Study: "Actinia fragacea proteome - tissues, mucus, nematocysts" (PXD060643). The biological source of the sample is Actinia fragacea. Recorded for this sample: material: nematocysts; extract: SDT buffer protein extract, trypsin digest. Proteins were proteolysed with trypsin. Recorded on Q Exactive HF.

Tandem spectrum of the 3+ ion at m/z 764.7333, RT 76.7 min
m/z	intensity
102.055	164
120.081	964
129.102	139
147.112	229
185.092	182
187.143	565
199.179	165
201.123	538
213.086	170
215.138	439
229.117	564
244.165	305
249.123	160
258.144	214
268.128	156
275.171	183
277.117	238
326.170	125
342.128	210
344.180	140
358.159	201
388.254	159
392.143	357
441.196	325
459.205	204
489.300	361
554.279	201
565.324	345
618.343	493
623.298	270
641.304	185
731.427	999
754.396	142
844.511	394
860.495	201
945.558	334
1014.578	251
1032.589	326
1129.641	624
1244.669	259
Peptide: VEETISLFEDPSTILETLQK [0.99]
Mods: none
Precursor mass error: -0.2 ppm
Share of listed intensity explained: 90%
Backbone bonds with an ion: 14 of 19
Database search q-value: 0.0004
Source protein: Nesprin-1-like (LOC116308019, A0A6P8J3K3)
Protein positions: 12084-12103
Stretches of unproven order: V1-E2, I5-E9
Peak assignments:
102.055	164	immonium E
120.081	964	immonium F
129.102	139	y1-H2O
147.112	229	y1
185.092	182	int PS
187.143	565	int TI-CO
199.179	165	n/a
201.123	538	a2
213.086	170	int DP
215.138	439	int TI
229.117	564	b2
244.165	305	n/a
249.123	160	int FE-CO
258.144	214	y2-NH3
268.128	156	n/a
275.171	183	y2
277.117	238	int FE
326.170	125	int ETI-H2O
342.128	210	int EDP
344.180	140	int ETI
358.159	201	b3
388.254	159	y3
392.143	357	int FED
441.196	325	b4-H2O
459.205	204	b4
489.300	361	y4
554.279	201	b5-H2O
565.324	345	y10++
618.343	493	y5
623.298	270	n/a
641.304	185	n/a
731.427	999	y6
754.396	142	b7-H2O
844.511	394	y7
860.495	201	n/a
945.558	334	y8
1014.578	251	y9-H2O
1032.589	326	y9
1129.641	624	y10
1244.669	259	y11